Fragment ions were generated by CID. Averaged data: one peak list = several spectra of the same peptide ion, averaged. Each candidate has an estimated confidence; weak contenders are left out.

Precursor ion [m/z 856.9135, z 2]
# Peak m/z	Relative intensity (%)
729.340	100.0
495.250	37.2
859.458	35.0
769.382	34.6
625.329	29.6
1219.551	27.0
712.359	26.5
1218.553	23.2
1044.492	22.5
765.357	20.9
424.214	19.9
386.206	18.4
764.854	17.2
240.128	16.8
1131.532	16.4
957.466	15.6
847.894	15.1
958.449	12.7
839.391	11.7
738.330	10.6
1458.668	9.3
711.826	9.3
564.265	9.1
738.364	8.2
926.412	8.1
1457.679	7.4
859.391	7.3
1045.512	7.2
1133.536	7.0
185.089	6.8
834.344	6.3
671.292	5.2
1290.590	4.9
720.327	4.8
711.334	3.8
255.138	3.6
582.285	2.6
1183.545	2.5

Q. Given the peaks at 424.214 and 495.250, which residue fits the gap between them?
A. With a residue mass of 71.037, alanine (A) matches the gap of 71.036.

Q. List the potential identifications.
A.
* (+42.01)-AAAPAASSSTSGSPAAGGPR, probability 0.99

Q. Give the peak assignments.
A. 185.089 is b2; 240.128 is int. AAP; 255.138 is y2-NH3; 386.206 is y4; 424.214 is b5; 495.250 is b6; 564.265 is b7-H2O; 582.285 is b7; 625.329 is y7; 712.359 is y8; 720.327 is y17-H2O^2; 729.340 is y17^2; 738.330 is b9-H2O; 764.854 is y18^2; 765.357 is y18^2 isotope; 769.382 is y9; 839.391 is b10-H2O; 847.894 is parent-H2O^2; 926.412 is b11-H2O; 957.466 is y11; 1044.492 is y12; 1045.512 is y12 isotope; 1131.532 is y13; 1218.553 is y14; 1219.551 is y14 isotope; 1457.679 is y17; 1458.668 is y17 isotope

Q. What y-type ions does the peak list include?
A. y4, y7, y8, y9, y11, y12, y13, y14, y17 and y18.